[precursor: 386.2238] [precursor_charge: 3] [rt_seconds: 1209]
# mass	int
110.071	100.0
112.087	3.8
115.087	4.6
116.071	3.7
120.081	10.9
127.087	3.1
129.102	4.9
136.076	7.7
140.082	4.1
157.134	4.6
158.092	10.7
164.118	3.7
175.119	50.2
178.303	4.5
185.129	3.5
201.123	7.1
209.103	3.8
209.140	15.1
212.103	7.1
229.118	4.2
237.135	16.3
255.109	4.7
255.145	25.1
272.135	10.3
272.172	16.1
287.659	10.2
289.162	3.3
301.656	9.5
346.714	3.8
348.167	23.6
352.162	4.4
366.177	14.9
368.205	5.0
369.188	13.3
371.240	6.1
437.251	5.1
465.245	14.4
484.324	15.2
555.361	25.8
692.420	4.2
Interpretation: HVEVHALVPR - very high
Mods: none
Precursor mass error: -1.5 ppm
Matched intensity: 78%
Residues the ladder does not order: H1-V2
Explained peaks:
175.119,y1 +R
272.172,y2 +P
371.240,y3 +V
484.324,y4 +L
555.361,y5 +A
692.420,y6 +H
346.714,y6²⁺
237.135,b2 +HV
366.177,b3 +E
465.245,b4 +V
301.656,b5²⁺ +H
158.092,y1-NH3
255.145,y2-NH3
348.167,b3-H2O
209.140,a2
437.251,a4
157.134,internal AL-CO
185.129,internal AL
201.123,internal VE-CO
209.103,internal HA
229.118,internal VE
110.071,imm H
112.087,imm R-NH3

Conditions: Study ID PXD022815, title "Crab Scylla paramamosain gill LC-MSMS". organism=Scylla paramamosain. The protease used was trypsin. Mass spectrometer: Orbitrap Fusion Lumos. Fragmentation method: HCD.